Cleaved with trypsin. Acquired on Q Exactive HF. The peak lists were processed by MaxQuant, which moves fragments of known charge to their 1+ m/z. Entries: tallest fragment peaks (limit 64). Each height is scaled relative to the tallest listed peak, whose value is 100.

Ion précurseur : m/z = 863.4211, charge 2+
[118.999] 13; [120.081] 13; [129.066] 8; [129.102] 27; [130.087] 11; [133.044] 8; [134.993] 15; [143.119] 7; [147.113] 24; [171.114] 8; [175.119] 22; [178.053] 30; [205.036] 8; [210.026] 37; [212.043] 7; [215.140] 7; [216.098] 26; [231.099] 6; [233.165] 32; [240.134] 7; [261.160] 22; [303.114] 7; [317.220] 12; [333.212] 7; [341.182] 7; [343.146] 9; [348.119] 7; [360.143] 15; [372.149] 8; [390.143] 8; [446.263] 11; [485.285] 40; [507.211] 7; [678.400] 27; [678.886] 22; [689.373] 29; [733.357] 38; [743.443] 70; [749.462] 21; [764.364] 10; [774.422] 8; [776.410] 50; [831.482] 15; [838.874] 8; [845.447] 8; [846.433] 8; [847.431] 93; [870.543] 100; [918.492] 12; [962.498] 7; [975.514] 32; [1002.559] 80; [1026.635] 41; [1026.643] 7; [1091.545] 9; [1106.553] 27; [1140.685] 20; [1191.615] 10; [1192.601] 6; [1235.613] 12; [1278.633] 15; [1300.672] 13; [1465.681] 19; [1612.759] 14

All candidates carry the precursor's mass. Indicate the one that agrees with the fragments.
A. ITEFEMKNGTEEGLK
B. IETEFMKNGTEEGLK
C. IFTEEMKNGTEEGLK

C = IFTEEMKNGTEEGLK.

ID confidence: 99%
Peak annotations: imm(F) 120.08 | y1-18 129.10 | y1-17 130.09 | y1 147.11 | a2 233.17 | b2 261.16 | y3 317.22 | int. TEE 360.14 | y4 446.26 | int. FTEE 507.21 | y13(2+) 733.36 | y8 847.43 | y9 975.51 | y10 1106.55 | y11 1235.61 | y13 1465.68 | y14 1612.76